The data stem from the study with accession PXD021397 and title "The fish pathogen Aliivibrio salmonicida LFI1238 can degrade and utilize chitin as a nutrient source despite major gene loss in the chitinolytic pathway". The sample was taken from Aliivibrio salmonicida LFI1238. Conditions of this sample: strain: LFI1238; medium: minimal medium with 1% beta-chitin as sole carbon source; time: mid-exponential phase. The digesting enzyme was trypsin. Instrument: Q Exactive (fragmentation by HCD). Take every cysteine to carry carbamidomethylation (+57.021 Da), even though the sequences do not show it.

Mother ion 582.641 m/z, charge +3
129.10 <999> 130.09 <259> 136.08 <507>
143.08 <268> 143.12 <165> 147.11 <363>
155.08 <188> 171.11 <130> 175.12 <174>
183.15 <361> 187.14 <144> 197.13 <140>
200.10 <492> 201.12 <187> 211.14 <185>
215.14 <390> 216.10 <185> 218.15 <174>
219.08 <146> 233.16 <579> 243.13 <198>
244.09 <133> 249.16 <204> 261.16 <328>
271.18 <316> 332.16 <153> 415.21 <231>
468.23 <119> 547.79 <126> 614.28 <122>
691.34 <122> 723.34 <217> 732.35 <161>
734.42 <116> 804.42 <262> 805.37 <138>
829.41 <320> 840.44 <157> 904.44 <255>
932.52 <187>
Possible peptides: {"LNDKGYIIPGLGDAGDK": "90%"}
Share of listed intensity explained: 34%
Bond coverage: 5 of 16
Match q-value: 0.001
Precursor neutral mass: 1744.901 Da
Residues the ladder does not order: L1-Y6, G10-D16
Annotated peaks:
ion	m/z
y1-H2O	129.10
y1-NH3	130.09
imm. Y	136.08
y1	147.11
int(GDA)	244.09
y9(2+)	415.21
b6	691.34
y8	732.35
b7	804.42
y9	829.41